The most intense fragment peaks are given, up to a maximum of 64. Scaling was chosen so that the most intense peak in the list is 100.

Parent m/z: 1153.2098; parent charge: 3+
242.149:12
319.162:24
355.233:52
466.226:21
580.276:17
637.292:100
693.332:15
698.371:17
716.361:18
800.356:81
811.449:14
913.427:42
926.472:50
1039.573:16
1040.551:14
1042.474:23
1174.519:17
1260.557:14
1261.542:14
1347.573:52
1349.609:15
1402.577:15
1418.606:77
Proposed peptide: ILQLDDLDITNLEQSNDVASSMELYGNFGDK
Probability correct: 99%
Modifications: none | Theoretical neutral mass: 3456.6243 Da | Mass error: -4.8 ppm | Matched intensity: 85% | Cleavages seen: 15 of 30 | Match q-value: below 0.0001 | Order not shown by the fragments: I1-Q3, L4-D6, T10-V18, S21-M22, G29-K31
Assignments: {"y3 +GDK": 319.16, "y4 +F": 466.23, "y5 +N": 580.28, "y6 +G": 637.29, "y7 +Y": 800.36, "y8 +L": 913.43, "y9 +E": 1042.47, "y11 +SM": 1260.56, "y12 +S": 1347.57, "y13 +A": 1418.61, "b3 +ILQ": 355.23, "b6 +LDD": 698.37, "b7 +L": 811.45, "b8 +D": 926.47, "b9 +I": 1039.57, "LQ internal": 242.15}

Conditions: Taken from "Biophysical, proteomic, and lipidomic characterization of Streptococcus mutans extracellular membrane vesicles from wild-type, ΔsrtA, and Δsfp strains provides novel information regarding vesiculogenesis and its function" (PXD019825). Organism of origin: Streptococcus mutans serotype C. The sample: material: cytoplasmic membrane; medium: Terleckyj defined medium; genotype: sfp deletion. Digested with trypsin. The peptides were measured on Q Exactive HF.